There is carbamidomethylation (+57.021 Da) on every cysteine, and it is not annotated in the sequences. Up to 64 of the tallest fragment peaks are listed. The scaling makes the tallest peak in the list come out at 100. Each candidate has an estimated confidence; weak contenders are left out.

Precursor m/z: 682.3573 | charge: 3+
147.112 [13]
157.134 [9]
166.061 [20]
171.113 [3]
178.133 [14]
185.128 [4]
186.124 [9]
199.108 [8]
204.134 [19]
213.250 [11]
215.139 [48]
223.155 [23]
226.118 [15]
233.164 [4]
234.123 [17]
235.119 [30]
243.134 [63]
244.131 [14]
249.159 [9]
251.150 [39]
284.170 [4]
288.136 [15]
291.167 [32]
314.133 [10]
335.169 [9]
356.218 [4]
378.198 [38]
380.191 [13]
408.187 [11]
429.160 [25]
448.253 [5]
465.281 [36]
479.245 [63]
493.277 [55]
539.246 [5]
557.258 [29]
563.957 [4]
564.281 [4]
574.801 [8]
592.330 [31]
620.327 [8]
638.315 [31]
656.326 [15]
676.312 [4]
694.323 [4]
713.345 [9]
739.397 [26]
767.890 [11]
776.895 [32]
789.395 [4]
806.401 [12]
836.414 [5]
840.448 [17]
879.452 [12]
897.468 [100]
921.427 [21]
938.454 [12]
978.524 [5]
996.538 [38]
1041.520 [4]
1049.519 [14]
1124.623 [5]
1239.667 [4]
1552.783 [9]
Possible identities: {"LEIHPTDDKVGTFITSSGK": "99%"}
Formula: C90H145N23O31
Monoisotopic mass: 2044.0477 Da
Error: +1.2 ppm
Matched intensity: 81%
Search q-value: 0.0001
From protein: Uncharacterized protein (DPMN_117771, A0A9D4JPL9)
Organism: Dreissena polymorpha
Observed mass: 2044.050 Da
Ion assignments:
147.112 [13] = y1
157.134 [9] = n/a
166.061 [20] = n/a
171.113 [3] = int PT-28
178.133 [14] = n/a
185.128 [4] = n/a
186.124 [9] = y2-18
199.108 [8] = int PT
204.134 [19] = y2
213.250 [11] = n/a
215.139 [48] = a2
223.155 [23] = int IH-28
226.118 [15] = n/a
233.164 [4] = n/a
234.123 [17] = n/a
235.119 [30] = int HP
243.134 [63] = b2
244.131 [14] = int DK
249.159 [9] = n/a
251.150 [39] = int IH
284.170 [4] = n/a
288.136 [15] = n/a
291.167 [32] = y3
314.133 [10] = int PTD
335.169 [9] = n/a
356.218 [4] = b3
378.198 [38] = y4
380.191 [13] = int EIH
408.187 [11] = n/a
429.160 [25] = int PTDD
448.253 [5] = n/a
465.281 [36] = a4
479.245 [63] = y5
493.277 [55] = b4
539.246 [5] = n/a
557.258 [29] = int PTDDK
563.957 [4] = y16^3+
564.281 [4] = n/a
574.801 [8] = b10^2+
592.330 [31] = y6
620.327 [8] = y12^2+
638.315 [31] = n/a
656.326 [15] = int PTDDKV
676.312 [4] = n/a
694.323 [4] = n/a
713.345 [9] = n/a
739.397 [26] = y7
767.890 [11] = y15-18^2+
776.895 [32] = y15^2+
789.395 [4] = n/a
806.401 [12] = b7
836.414 [5] = y16-18^2+
840.448 [17] = y8
879.452 [12] = y9-18
897.468 [100] = y9
921.427 [21] = b8
938.454 [12] = n/a
978.524 [5] = y10-18
996.538 [38] = y10
1041.520 [4] = n/a
1049.519 [14] = b9
1124.623 [5] = y11
1239.667 [4] = y12
1552.783 [9] = y15

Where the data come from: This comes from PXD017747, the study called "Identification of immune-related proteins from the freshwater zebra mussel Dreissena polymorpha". Sample from Dreissena polymorpha. Digestion enzyme: trypsin. Data acquired on Q Exactive HF.